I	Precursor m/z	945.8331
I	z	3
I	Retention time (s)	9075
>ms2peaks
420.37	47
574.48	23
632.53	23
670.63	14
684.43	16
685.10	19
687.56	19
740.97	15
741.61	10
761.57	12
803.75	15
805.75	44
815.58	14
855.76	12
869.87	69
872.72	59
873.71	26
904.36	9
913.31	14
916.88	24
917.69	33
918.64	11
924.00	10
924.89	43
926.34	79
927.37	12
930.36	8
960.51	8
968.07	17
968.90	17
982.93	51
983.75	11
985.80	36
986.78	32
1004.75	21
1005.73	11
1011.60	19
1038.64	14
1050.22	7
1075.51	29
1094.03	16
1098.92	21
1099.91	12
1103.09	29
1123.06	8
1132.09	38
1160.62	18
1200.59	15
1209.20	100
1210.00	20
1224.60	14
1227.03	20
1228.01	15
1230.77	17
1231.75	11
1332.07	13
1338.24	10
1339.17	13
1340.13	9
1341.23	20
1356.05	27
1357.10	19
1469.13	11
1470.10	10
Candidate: [+304.2071]-DPDEGVSPEHLEQLLGQLGQTLR [very high]
Chemical formula: C116[13C]7H200N32[15N]2O42 | Theoretical neutral mass: 2834.4735 Da | Precursor error: +1.4 ppm | Source protein: Codanin-1 (CDAN1, Q8IWY9) | Residues: 1043-1065 | Order taken from the database: P2-D3, G5-V6, P8-E9, G19-Q20, T21-R23
Ion assignments:
b14^2: 926.34
b13^2: 869.87
y8: 872.72
b15^2: 982.93
b1: 420.37
b12^2: 805.75
y9: 985.80
b6: 917.69
b17^2: 1075.51
y20^2: 1103.09
y12: 1356.05
y8+i: 873.71
y16^2: 916.88
y5: 574.48
b3: 632.53
b7: 1004.75
y10: 1098.92
y11: 1227.03
y6: 687.56
y12+i: 1357.10
b9: 1230.77
b11^2: 740.97
y11+i: 1228.01
y14^2: 803.75
y7: 815.58
b20^2: 1224.60
y6-17: 670.63
y10+i: 1099.91
b4: 761.57
y13: 1469.13
b6+i: 918.64
b7+i: 1005.73
b9+i: 1231.75
y13+i: 1470.10
y17^2: 960.51
b18-18^2: 1123.06

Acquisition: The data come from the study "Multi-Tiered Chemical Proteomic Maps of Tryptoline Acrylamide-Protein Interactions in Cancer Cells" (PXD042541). organism=Homo sapiens. Digestion of the proteins employed trypsin. Peptides were fragmented with CID. MS2 resolution: low (0.5 m/z tolerance).